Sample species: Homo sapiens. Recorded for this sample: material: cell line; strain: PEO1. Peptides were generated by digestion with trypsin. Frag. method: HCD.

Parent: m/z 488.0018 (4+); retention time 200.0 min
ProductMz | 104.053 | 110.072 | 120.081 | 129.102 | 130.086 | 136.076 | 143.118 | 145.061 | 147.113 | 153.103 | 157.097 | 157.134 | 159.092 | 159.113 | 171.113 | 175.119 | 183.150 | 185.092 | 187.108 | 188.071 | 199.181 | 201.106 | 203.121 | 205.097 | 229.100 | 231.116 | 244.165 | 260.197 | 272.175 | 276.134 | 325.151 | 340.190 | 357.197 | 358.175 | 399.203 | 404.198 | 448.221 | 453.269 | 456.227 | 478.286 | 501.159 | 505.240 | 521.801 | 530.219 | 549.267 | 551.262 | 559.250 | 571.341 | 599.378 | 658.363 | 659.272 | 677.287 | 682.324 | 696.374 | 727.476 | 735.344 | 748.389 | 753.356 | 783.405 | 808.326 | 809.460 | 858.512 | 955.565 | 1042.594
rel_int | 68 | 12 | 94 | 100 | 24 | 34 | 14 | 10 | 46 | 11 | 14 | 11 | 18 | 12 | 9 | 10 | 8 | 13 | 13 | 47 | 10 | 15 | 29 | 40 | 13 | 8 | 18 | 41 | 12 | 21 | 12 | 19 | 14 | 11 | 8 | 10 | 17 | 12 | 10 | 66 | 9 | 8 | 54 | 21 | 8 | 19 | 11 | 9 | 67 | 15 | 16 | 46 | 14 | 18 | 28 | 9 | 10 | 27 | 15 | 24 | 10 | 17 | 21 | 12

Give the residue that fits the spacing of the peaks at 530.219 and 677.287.
For a gap of 147.068, the match is phenylalanine (F), with residue mass 147.068.

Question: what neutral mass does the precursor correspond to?
With 1.00728 as the proton mass, (m/z − 1.00728) × 4 = 1947.978 Da.

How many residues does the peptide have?
Residues: 18.

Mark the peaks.
y1 147.113; y2 260.197; y5 599.378; y6 727.476; y7 858.512; y8 955.565; y8^2 478.286; y9 1042.594; y9^2 521.801; y10^2 571.341; b4 358.175; b6 530.219; b7 677.287; b8 808.326; y1-H2O 129.102; y1-NH3 130.086; b7-H2O 659.272; a2 145.061; SP-CO internal 157.097; VS-CO internal 159.113; SP internal 185.092; VS internal 187.108; PM-CO internal 201.106; MV-CO internal 203.121; GF internal 205.097; PM internal 229.100; MV internal 231.116; PMK internal 357.197; KN(deam)GF internal 448.221; PLEI internal 453.269; PMKPLE internal 696.374; immonium M 104.053; immonium F 120.081

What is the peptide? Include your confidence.
1. DGGKN(deam)GFMVSPMKPLEIK, secure, 99%

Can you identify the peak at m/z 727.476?
m/z 727.476 is identified as y6, representing the last 6 residues (KPLEIK), charge 1+.